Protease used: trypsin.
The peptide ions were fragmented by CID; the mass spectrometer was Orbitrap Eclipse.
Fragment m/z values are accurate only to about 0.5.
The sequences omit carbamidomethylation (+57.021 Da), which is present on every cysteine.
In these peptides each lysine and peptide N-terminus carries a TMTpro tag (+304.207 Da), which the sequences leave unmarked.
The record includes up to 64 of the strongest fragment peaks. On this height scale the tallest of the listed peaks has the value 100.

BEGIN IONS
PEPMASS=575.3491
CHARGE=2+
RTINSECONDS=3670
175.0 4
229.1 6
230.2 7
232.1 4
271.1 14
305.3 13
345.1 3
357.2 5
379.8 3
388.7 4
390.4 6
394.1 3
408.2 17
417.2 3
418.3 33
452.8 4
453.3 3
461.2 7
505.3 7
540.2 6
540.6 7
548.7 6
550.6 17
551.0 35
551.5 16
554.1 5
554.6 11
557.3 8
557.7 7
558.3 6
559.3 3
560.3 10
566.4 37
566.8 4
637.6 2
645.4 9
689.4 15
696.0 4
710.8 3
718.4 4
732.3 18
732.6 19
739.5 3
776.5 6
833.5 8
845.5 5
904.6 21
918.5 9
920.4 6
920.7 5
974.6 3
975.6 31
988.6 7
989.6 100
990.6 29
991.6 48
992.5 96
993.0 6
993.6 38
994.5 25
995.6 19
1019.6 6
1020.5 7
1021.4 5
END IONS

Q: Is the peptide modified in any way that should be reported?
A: No, none to report.

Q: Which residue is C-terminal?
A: Arginine, R.

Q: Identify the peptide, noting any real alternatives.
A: LSALSGAAR - confident, 99%

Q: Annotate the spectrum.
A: 175.0 = y1, 461.2 = y5, 645.4 = y7, 732.6 = y8, 418.3 = b1, 505.3 = b2, 689.4 = b4, 776.5 = b5, 833.5 = b6, 904.6 = b7, 975.6 = b8, 229.1 = y2-NH3, 357.2 = y4-NH3, 557.3 = y6-NH3, 390.4 = a1, 566.4 = precursor-H2O++